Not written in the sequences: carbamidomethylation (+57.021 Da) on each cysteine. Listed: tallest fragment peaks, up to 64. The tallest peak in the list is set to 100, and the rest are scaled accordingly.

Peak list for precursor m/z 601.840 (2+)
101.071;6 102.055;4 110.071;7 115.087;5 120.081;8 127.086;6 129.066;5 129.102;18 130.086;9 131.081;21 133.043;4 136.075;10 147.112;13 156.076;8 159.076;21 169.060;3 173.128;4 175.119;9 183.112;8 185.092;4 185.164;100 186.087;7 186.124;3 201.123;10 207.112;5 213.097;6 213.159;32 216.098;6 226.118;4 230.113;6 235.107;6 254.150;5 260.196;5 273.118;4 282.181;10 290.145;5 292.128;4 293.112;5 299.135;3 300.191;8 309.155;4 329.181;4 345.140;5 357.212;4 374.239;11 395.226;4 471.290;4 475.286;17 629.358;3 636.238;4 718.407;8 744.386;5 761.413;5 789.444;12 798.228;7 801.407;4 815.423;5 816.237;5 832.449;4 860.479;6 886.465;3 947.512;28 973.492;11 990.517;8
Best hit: VLSAADK[Carbamyl]TNIK (0.90)
Modified residues: carbamylation on K7; Elemental formula: C51H91N15O18; Theoretical neutral mass: 1201.6667 Da; Bonds covered: 8 of 10; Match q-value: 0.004; Order not shown by the fragments: V1-L2, D6-K7
Peak annotations:
- a2, 185.16
- b2, 213.16
- int SA, 159.08
- int SA-CO, 131.08
- y1-H2O, 129.10
- y4, 475.29
- y1, 147.11
- y9-NH3, 973.49
- y3, 374.24
- b3-H2O, 282.18
- int LS, 201.12
- y1-NH3, 130.09
- y9, 990.52
- int LS-H2O, 183.11
- b3, 300.19
- int TN, 216.10
- int SAA, 230.11
- y2, 260.20
- y6, 761.41
- y7-NH3, 815.42
- int SAAD, 345.14
- y6-NH3, 744.39
- y7, 832.45
- int LS-CO, 173.13
- y3-NH3, 357.21
- int TNI, 329.18
- y5-NH3, 629.36
- y8-NH3, 886.47

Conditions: Organism: Rattus norvegicus. Recorded for this sample: method: nanoLC-MS/MS, data-dependent acquisition, label-free. The sample was digested using trypsin.